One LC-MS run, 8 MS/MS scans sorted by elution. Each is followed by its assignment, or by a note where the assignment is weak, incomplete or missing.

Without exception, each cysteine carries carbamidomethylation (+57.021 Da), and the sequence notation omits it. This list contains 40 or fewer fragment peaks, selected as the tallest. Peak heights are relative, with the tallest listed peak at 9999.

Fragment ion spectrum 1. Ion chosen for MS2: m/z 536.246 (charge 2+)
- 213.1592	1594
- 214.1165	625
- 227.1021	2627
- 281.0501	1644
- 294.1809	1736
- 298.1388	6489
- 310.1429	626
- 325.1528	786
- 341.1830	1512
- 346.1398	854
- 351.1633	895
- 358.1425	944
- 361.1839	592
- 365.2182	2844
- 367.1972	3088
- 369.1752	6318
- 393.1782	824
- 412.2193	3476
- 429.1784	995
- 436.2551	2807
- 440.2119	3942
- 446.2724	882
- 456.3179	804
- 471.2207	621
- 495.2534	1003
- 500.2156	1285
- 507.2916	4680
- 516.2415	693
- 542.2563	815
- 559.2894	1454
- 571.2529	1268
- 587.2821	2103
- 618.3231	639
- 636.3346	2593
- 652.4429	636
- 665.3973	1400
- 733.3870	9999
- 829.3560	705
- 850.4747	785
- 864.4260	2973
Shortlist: {"LEGMFTDMK": 0.90}
Theoretical neutral mass: 1070.4777 Da
Matched intensity: 2%
Precursor neutral mass: 1070.477 Da
Fragment matches:
mz,ion
393.1782,y3
829.3560,y7

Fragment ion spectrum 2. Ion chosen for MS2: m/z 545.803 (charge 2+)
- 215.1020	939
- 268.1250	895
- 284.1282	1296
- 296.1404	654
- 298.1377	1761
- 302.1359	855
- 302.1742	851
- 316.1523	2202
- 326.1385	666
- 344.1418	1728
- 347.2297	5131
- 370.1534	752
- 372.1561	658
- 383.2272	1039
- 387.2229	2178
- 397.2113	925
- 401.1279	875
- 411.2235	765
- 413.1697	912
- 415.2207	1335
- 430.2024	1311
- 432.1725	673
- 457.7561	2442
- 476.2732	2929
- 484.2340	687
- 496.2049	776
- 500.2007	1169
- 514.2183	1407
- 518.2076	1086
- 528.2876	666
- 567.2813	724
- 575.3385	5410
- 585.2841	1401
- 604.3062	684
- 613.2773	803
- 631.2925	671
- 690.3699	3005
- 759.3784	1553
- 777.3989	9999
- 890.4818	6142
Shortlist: {"SLLSDVESLK": 0.99}
Theoretical neutral mass: 1089.5918 Da
Matched intensity: 60%
Precursor neutral mass: 1089.591 Da
Fragment matches:
mz,ion
347.2297,y3
476.2732,y4
575.3385,y5
690.3699,y6
777.3989,y7
890.4818,y8
759.3784,y7-H2O
383.2272,b4-H2O
215.1020,int(DV)
298.1377,int(LSD-H2O)
302.1359,int(SDV)
316.1523,int(LSD)
415.2207,int(LSDV)

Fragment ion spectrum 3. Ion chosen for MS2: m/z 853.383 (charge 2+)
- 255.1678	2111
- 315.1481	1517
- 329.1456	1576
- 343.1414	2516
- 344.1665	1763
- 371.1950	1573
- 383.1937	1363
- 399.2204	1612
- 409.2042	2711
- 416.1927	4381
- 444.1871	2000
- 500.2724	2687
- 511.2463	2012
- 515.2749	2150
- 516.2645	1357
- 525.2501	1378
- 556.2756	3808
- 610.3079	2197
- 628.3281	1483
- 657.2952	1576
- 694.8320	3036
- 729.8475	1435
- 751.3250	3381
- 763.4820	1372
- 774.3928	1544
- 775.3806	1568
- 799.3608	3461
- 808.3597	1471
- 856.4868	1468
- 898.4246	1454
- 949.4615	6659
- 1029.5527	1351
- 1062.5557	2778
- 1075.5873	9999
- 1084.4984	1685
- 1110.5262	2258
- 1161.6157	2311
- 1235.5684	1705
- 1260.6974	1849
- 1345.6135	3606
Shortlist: {"VTCFNDAVDQFFDK": 0.90}
Theoretical neutral mass: 1704.7454 Da
Matched intensity: 20%
Precursor neutral mass: 1704.751 Da
Fragment matches:
mz,ion
409.2042,y3
556.2756,y4
799.3608,y6
898.4246,y7
1084.4984,y9
1345.6135,y11
343.1414,b3-H2O

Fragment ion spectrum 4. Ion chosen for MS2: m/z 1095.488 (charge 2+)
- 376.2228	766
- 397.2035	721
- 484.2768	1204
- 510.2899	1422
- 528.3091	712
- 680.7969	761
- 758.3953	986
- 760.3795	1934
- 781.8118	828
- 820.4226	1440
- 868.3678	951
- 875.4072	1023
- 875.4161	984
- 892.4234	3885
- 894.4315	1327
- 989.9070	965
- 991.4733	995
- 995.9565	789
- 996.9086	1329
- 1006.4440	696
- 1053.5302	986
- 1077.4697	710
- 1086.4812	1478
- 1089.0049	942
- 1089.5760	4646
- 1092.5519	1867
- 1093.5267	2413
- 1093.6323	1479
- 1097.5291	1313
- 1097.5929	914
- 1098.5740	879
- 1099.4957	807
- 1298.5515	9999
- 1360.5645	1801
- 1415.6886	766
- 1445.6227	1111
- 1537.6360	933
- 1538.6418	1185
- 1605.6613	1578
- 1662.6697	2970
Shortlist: {"IVDSIGCFPGFEDGDFESAK": 0.90}
Theoretical neutral mass: 2188.9623 Da
Matched intensity: 40%
Precursor neutral mass: 2188.961 Da
Fragment matches:
mz,ion
868.3678,y8
1298.5515,y12
1445.6227,y13
1605.6613,y14
1662.6697,y15
528.3091,b5
892.4234,b8
397.2035,b4-H2O
510.2899,b5-H2O
1086.4812,prec-H2O++

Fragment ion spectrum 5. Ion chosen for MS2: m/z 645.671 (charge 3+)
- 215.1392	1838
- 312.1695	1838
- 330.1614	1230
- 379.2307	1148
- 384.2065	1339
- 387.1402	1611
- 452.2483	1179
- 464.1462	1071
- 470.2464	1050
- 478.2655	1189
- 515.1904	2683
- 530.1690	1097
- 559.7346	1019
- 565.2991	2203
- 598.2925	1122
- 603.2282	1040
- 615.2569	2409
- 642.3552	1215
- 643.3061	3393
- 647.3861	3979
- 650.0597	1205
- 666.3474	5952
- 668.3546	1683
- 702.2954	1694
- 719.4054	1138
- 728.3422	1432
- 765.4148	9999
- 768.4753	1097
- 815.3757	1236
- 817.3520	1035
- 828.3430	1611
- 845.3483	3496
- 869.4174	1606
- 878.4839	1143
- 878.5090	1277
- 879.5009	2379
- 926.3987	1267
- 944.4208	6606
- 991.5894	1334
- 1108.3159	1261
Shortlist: {"ELSPSSDEVIIVTSSLMK": 0.90}
Theoretical neutral mass: 1933.9918 Da
Matched intensity: 49%
Precursor neutral mass: 1933.991 Da
Fragment matches:
mz,ion
478.2655,y4
565.2991,y5
666.3474,y6
765.4148,y7
878.5090,y8
991.5894,y9
330.1614,b3
845.3483,b8
944.4208,b9
926.3987,b9-H2O
215.1392,a2
817.3520,a8
615.2569,int(PSSDEV)

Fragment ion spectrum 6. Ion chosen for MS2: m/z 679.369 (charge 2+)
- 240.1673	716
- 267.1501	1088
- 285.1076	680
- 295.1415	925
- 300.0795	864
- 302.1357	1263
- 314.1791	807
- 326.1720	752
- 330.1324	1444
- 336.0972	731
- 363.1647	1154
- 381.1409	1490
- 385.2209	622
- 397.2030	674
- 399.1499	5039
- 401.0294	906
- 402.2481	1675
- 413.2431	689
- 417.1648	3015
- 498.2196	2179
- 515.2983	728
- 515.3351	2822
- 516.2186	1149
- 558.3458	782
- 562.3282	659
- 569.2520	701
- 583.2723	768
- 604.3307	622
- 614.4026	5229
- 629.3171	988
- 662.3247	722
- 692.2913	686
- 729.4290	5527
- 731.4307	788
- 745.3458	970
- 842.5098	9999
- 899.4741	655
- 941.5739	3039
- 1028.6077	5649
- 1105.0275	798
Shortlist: {"TAEDNRIVRQR": 0.90}
Theoretical neutral mass: 1356.7222 Da
Matched intensity: 20%
Precursor neutral mass: 1356.723 Da
Fragment matches:
mz,ion
558.3458,y4
941.5739,y7
302.1357,b3
417.1648,b4
899.4741,b8
399.1499,b4-H2O

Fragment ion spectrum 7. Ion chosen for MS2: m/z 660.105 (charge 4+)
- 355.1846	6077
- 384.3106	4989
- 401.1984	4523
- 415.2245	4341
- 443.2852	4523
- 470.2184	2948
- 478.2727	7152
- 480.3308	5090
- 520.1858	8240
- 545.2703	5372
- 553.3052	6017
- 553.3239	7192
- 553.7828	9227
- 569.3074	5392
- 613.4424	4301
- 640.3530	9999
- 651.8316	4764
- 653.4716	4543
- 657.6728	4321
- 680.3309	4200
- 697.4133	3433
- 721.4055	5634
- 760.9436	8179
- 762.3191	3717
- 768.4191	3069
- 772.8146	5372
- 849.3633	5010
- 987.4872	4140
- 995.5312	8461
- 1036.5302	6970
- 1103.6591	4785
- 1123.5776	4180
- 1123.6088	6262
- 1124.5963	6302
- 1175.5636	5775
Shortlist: {"ILPFCDQIMGLLIQNLQSGALHR": 0.90}
Theoretical neutral mass: 2636.3931 Da
Matched intensity: 35%
Precursor neutral mass: 2636.391 Da
Fragment matches:
mz,ion
553.3239,y5
640.3530,y6
768.4191,y7
995.5312,y9
1123.6088,y10
987.4872,b8
1175.5636,b10
553.3052,y10-H2O++
553.7828,y10-NH3++
520.1858,int(PFCD)

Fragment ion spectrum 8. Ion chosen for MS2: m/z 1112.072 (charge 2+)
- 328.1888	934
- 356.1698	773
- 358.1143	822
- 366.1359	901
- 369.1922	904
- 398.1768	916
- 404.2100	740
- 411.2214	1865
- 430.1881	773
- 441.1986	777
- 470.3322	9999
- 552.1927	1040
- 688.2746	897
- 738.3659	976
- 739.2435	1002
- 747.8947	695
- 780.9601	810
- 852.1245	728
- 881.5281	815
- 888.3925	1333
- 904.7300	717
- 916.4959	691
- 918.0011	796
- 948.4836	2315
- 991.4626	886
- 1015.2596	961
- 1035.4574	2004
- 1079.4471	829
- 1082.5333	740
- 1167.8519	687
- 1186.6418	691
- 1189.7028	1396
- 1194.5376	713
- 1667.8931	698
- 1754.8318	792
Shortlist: {"DIVTESDQFSIEEFIPLLK": 0.60}
Precursor neutral mass: 2222.129 Da
Fragment matches:
mz,ion
470.3322,y4
948.4836,y16++
328.1888,b3
888.3925,b8
1035.4574,b9
411.2214,b4-H2O

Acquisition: The sample originates from Arabidopsis thaliana. The sample: extract: IgG bead affinity purification, in-gel tryptic digest. enzyme=trypsin. Spectrometer: maXis.